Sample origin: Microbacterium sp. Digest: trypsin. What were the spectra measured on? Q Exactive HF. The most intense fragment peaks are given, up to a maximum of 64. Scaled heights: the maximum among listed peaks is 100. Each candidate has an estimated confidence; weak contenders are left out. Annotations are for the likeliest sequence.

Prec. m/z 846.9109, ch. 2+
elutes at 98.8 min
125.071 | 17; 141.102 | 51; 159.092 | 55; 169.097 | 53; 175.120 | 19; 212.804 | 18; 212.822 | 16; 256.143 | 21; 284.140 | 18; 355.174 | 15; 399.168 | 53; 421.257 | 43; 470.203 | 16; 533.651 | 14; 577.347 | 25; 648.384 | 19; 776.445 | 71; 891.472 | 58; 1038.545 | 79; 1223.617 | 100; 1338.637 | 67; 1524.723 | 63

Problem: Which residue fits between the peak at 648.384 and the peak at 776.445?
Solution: Observed 128.061, residue mass 128.059, matched to glutamine (Q).

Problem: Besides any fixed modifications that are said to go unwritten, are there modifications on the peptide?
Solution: No modifications to list.

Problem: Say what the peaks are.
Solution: 1223.617 y11; 1038.545 y9; 776.445 y7; 1338.637 y12; 1524.723 y13; 891.472 y8; 159.092 immonium W; 399.168 internal PWD; 169.097 b2; 141.102 a2; 421.257 y3; 577.347 y5; 256.143 internal PW-CO; 175.120 y1; 648.384 y6; 284.140 internal PW; 470.203 b4; 355.174 b3

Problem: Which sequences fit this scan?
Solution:
* APWDGQFDQAGVFVR (firm)

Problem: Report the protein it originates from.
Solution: DUF1349 domain-containing protein (MLI01_11260, A0A4Y4B367, Microbacterium maritypicum), residues 73 to 87; it is shared, with other genes numbering 3.

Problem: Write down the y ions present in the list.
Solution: y1, y3, y5, y6, y7, y8, y9, y11, y12 and y13.